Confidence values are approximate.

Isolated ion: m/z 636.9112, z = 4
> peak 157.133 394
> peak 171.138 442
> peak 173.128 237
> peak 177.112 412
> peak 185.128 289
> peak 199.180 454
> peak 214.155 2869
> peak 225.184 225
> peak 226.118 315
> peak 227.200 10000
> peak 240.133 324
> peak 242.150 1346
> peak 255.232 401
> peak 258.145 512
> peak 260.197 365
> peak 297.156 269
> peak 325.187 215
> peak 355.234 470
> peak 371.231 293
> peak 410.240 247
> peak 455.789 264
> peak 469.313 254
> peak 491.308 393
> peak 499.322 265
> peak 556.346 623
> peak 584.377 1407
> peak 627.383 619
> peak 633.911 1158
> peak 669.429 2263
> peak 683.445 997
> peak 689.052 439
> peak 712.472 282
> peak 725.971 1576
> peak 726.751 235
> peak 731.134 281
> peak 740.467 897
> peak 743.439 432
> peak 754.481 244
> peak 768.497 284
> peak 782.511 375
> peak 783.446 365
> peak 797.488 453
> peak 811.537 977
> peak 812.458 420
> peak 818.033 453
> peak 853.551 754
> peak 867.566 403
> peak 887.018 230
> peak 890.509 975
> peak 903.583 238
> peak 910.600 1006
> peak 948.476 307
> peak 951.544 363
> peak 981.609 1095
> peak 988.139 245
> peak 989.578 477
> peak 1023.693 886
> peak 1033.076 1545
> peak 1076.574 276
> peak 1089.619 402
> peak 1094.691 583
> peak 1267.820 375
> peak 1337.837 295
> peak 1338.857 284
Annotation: 260.197 y2 +LK; 584.377 y5 +PQV; 683.445 y6 +V; 811.537 y7 +K; 910.600 y8 +V; 1023.693 y9 +L; 633.911 y12 2+ +GSV; 669.429 y13 2+ +A; 725.971 y14 2+ +I; 782.511 y15 2+ +I; 818.033 y16 2+ +A; 988.139 y20 2+; 768.497 y23 3+ +LSK; 242.150 b2 +[Carbamidomethyl]-AL; 355.234 b3 +L; 627.383 b6 +SKG; 740.467 b7 +L; 797.488 b8 +G; 455.789 b9 2+ +L; 981.609 b10 +A; 491.308 b10 2+; 1094.691 b11 +I; 469.313 y4-H2O; 214.155 a2; 712.472 a7; 157.133 internal LA-CO; 185.128 internal LA; 226.118 internal PQ; 325.187 internal VPQ
Suggested sequence: [Carbamidomethyl]-ALLSKGLGLAIIAGSVLVKVPQVLK
Assignment confidence: moderate, 70%
Precursor neutral mass: 2543.616 Da

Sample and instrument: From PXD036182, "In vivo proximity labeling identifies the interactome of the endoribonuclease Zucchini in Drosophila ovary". Origin (species): Drosophila melanogaster. Sample details: material: ovary; extract: streptavidin-enriched biotinylated peptides. The digesting enzyme was trypsin. The spectra come from Orbitrap Eclipse, and fragmentation was by HCD.